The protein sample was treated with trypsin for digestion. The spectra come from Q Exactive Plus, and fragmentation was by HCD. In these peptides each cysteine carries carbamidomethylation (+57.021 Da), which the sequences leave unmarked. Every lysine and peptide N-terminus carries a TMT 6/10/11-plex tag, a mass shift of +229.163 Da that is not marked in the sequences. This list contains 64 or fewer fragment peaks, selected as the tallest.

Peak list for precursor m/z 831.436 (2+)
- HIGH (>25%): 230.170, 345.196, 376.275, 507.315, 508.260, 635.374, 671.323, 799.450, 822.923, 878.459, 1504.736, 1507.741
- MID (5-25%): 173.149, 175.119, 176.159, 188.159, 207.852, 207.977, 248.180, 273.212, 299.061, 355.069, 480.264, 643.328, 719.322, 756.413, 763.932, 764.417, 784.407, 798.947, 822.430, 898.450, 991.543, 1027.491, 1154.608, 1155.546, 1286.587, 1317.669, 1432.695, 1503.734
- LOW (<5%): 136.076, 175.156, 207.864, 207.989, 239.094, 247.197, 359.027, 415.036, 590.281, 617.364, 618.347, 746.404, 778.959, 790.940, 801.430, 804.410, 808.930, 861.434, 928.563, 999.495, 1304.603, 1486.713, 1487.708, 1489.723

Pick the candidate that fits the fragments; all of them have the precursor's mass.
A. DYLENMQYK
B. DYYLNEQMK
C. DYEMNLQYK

DYYLNEQMK, option B. b and y ions matched: 6 for A, 16 for B and 6 for C.

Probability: 0.99
Fragment ions:
- y_1 +K, 376.275
- y_2 +M, 507.315
- y_3 +Q, 635.374
- y_4 +E, 764.417
- y_5 +N, 878.459
- y_6 +L, 991.543
- y_7 +Y, 1154.608
- y_8 +Y, 1317.669
- b_1 +D, 345.196
- b_2 +Y, 508.260
- b_3 +Y, 671.323
- b_4 +L, 784.407
- b_5 +N, 898.450
- b_6 +E, 1027.491
- b_7 +Q, 1155.546
- b_8 +M, 1286.587
- y_3-H2O, 617.364
- y_3-NH3, 618.347
- y_4-H2O, 746.404
- y_5-NH3, 861.434
- a_2, 480.264
- a_3, 643.328
- a_4, 756.413
- a_6, 999.495
- precursor-H2O^2, 822.430
- precursor-NH3^2, 822.923
- imm. Y, 136.076
- whole tag, 230.170